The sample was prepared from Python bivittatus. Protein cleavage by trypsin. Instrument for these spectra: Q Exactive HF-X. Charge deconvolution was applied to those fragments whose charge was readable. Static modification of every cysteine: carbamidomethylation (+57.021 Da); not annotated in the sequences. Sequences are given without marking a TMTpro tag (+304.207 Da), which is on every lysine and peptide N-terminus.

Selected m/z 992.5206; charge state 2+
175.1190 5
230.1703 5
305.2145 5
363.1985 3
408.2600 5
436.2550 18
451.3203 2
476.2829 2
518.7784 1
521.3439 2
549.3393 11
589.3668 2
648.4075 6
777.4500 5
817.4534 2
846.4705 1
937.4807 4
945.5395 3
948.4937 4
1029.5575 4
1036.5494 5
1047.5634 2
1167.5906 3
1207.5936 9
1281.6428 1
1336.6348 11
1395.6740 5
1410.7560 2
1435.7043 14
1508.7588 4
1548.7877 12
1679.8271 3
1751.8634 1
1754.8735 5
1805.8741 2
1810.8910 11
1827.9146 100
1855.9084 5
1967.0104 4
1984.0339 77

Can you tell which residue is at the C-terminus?
R (arginine).

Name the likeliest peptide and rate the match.
MIVECVMNNIISTR [99%]

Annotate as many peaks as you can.
precursor (1984.0339), b_1 (436.2550), y_12 (1435.7043), y_13 (1548.7877), b_2 (549.3393), y_11 (1336.6348), y_10 (1207.5936), b_3 (648.4075), b_4 (777.4500), y_1 (175.1190), b_6 (1036.5494), cleaved tag (305.2145), a_1 (408.2600), b_9 (1395.6740), b_5 (937.4807), y_8 (948.4937), y_9-H2O (1029.5575), b_10 (1508.7588), y_3 (363.1985), b_7 (1167.5906), y_4 (476.2829), y_9 (1047.5634), y_7 (817.4534), a_2 (521.3439), y_5 (589.3668), b_8 (1281.6428)

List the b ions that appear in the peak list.
b1, b2, b3, b4, b5, b6, b7, b8, b9 and b10.

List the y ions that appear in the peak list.
y1, y3, y4, y5, y7, y8, y9, y10, y11, y12 and y13.

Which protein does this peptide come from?
Fatty acid-binding protein, adipocyte (LOC103051979, A0A9F2R0R8), residues 114 to 127.

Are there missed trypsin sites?
Zero missed sites.